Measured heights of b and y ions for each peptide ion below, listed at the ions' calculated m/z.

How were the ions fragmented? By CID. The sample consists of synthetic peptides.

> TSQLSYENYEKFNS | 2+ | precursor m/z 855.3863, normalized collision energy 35
mass 317.146 | height 3 | id b3 / mass 367.161 | height 8 | id y3 / mass 430.230 | height 6 | id b4 / mass 495.256 | height 12 | id y4 / mass 517.262 | height 6 | id b5 /
mass 624.299 | height 11 | id y5 / mass 672.309 | height 4 | id b11^2+ / mass 680.325 | height 5 | id b6 / mass 745.844 | height 13 | id b12^2+ / mass 761.346 | height 13 | id y12^2+ /
mass 787.362 | height 8 | id y6 / mass 802.865 | height 100 | id b13^2+ / mass 804.862 | height 2 | id y13^2+ / mass 809.368 | height 15 | id b7 / mass 901.405 | height 12 | id y7 /
mass 923.411 | height 5 | id b8 / mass 1030.448 | height 12 | id y8 / mass 1086.474 | height 10 | id b9 / mass 1193.511 | height 13 | id y9 / mass 1215.516 | height 19 | id b10 /
mass 1280.543 | height 15 | id y10 / mass 1343.611 | height 27 | id b11 / mass 1393.627 | height 4 | id y11 / mass 1490.680 | height 24 | id b12

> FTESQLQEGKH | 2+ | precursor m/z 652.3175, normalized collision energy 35
mass 249.123 | height 17 | id b2 / mass 284.172 | height 2 | id y2 / mass 341.193 | height 29 | id y3 / mass 356.193 | height 1 | id y6^2+ / mass 378.166 | height 10 | id b3 /
mass 420.222 | height 4 | id y7^2+ / mass 463.738 | height 32 | id y8^2+ / mass 465.198 | height 10 | id b4 / mass 470.236 | height 35 | id y4 / mass 528.259 | height 88 | id y9^2+ /
mass 574.783 | height 9 | id b10^2+ / mass 578.783 | height 96 | id y10^2+ / mass 593.257 | height 19 | id b5 / mass 598.294 | height 42 | id y5 / mass 706.341 | height 23 | id b6 /
mass 711.378 | height 74 | id y6 / mass 834.399 | height 20 | id b7 / mass 839.437 | height 24 | id y7 / mass 926.469 | height 100 | id y8 / mass 963.442 | height 24 | id b8 /
mass 1020.463 | height 14 | id b9 / mass 1055.512 | height 53 | id y9 / mass 1148.558 | height 47 | id b10 / mass 1156.559 | height 3 | id y10

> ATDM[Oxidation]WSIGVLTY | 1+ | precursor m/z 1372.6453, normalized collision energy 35
mass 435.154 | height 6 | id b4 / mass 621.234 | height 12 | id b5 / mass 665.387 | height 13 | id y6 / mass 708.266 | height 8 | id b6 / mass 752.419 | height 10 | id y7 /
mass 821.350 | height 36 | id b7 / mass 878.371 | height 12 | id b8 / mass 938.498 | height 6 | id y8 / mass 977.440 | height 100 | id b9 / mass 1085.534 | height 3 | id y9 /
mass 1090.524 | height 80 | id b10 / mass 1191.571 | height 77 | id b11 / mass 1200.561 | height 2 | id y10

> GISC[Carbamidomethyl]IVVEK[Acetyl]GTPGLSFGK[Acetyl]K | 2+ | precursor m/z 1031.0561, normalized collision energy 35
mass 317.218 | height 1 | id y2 / mass 374.240 | height 4 | id y3 / mass 521.308 | height 7 | id y4 / mass 531.260 | height 2 | id b5 / mass 602.340 | height 2 | id y11^2+ /
mass 608.340 | height 13 | id y5 / mass 630.328 | height 5 | id b6 / mass 721.424 | height 2 | id y6 / mass 727.390 | height 2 | id b14^2+ / mass 729.396 | height 11 | id b7 /
mass 770.906 | height 1 | id b15^2+ / mass 778.446 | height 7 | id y7 / mass 822.472 | height 1 | id y15^2+ / mass 858.439 | height 11 | id b8 / mass 875.499 | height 100 | id y8 /
mass 902.487 | height 2 | id y16^2+ / mass 946.003 | height 3 | id y17^2+ / mass 976.546 | height 19 | id y9 / mass 1002.545 | height 4 | id y18^2+ / mass 1085.566 | height 10 | id b10 /
mass 1186.614 | height 42 | id b11 / mass 1203.673 | height 19 | id y11 / mass 1283.666 | height 1 | id b12 / mass 1332.716 | height 25 | id y12 / mass 1340.688 | height 1 | id b13 /
mass 1431.784 | height 16 | id y13 / mass 1453.772 | height 12 | id b14 / mass 1530.853 | height 6 | id y14 / mass 1540.804 | height 4 | id b15 / mass 1687.872 | height 3 | id b16 /
mass 1744.894 | height 1 | id b17 / mass 1914.999 | height 2 | id b18

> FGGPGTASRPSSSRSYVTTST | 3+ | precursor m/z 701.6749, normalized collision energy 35
mass 416.193 | height 5 | id b5 / mass 517.241 | height 2 | id b6 / mass 588.278 | height 12 | id b7 / mass 636.807 | height 2 | id y12^2+ / mass 673.334 | height 2 | id b14^2+ /
mass 675.310 | height 9 | id b8 / mass 714.857 | height 5 | id y13^2+ / mass 758.357 | height 16 | id y7 / mass 793.892 | height 33 | id y15^2+ / mass 798.382 | height 7 | id b16^2+ /
mass 831.411 | height 2 | id b9 / mass 844.416 | height 19 | id y16^2+ / mass 847.916 | height 40 | id b17^2+ / mass 872.927 | height 12 | id y17^2+ / mass 898.440 | height 40 | id b18^2+ /
mass 921.453 | height 26 | id y18^2+ / mass 948.964 | height 100 | id b19^2+ / mass 949.964 | height 42 | id y19^2+ / mass 978.474 | height 21 | id y20^2+ / mass 992.480 | height 70 | id b20^2+ /
mass 1001.490 | height 5 | id y9

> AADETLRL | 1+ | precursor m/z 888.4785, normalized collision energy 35
mass 387.151 | height 1 | id b4 / mass 401.287 | height 3 | id y3 / mass 488.199 | height 2 | id b5 / mass 502.335 | height 20 | id y4 / mass 601.283 | height 14 | id b6 /
mass 631.377 | height 100 | id y5 / mass 746.404 | height 7 | id y6 / mass 757.384 | height 22 | id b7

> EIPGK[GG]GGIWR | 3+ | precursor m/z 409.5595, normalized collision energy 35
mass 175.119 | height 1 | id y1 / mass 237.645 | height 2 | id y3^2+ / mass 243.134 | height 5 | id b2 / mass 266.156 | height 5 | id y4^2+ / mass 294.666 | height 10 | id y5^2+ /
mass 320.177 | height 1 | id b5^2+ / mass 340.187 | height 7 | id b3 / mass 361.198 | height 15 | id y2 / mass 397.208 | height 10 | id b4 / mass 415.735 | height 1 | id y6^2+ /
mass 444.246 | height 4 | id y7^2+ / mass 474.282 | height 6 | id y3 / mass 492.772 | height 100 | id y8^2+ / mass 531.304 | height 7 | id y4 / mass 588.325 | height 14 | id y5

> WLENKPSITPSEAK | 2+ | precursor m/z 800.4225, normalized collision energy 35
mass 300.171 | height 4 | id b2 / mass 347.193 | height 1 | id y3 / mass 429.213 | height 6 | id b3 / mass 434.225 | height 3 | id y4 / mass 465.251 | height 2 | id y9^2+ /
mass 484.764 | height 3 | id b8^2+ / mass 529.298 | height 1 | id y10^2+ / mass 531.277 | height 19 | id y5 / mass 535.287 | height 2 | id b9^2+ / mass 543.256 | height 6 | id b4 /
mass 583.814 | height 3 | id b10^2+ / mass 586.320 | height 5 | id y11^2+ / mass 627.330 | height 2 | id b11^2+ / mass 632.325 | height 15 | id y6 / mass 650.841 | height 11 | id y12^2+ /
mass 671.351 | height 14 | id b5 / mass 691.851 | height 2 | id b12^2+ / mass 707.383 | height 8 | id y13^2+ / mass 727.370 | height 7 | id b13^2+ / mass 745.409 | height 7 | id y7 /
mass 768.404 | height 38 | id b6 / mass 832.441 | height 3 | id y8 / mass 855.436 | height 1 | id b7 / mass 929.494 | height 100 | id y9 / mass 968.520 | height 8 | id b8 /
mass 1057.589 | height 7 | id y10 / mass 1069.568 | height 13 | id b9 / mass 1171.632 | height 11 | id y11 / mass 1300.674 | height 5 | id y12 / mass 1382.695 | height 7 | id b12 /
mass 1453.732 | height 4 | id b13

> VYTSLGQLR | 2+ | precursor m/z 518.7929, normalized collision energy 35
mass 175.119 | height 17 | id y1 / mass 263.139 | height 34 | id b2 / mass 288.203 | height 12 | id y2 / mass 293.687 | height 3 | id y5^2+ / mass 364.187 | height 20 | id b3 /
mass 387.727 | height 14 | id y7^2+ / mass 416.262 | height 11 | id y3 / mass 451.219 | height 5 | id b4 / mass 469.259 | height 9 | id y8^2+ / mass 473.283 | height 92 | id y4 /
mass 564.303 | height 35 | id b5 / mass 586.367 | height 17 | id y5 / mass 621.324 | height 6 | id b6 / mass 673.399 | height 26 | id y6 / mass 749.383 | height 8 | id b7 /
mass 774.447 | height 100 | id y7 / mass 862.467 | height 11 | id b8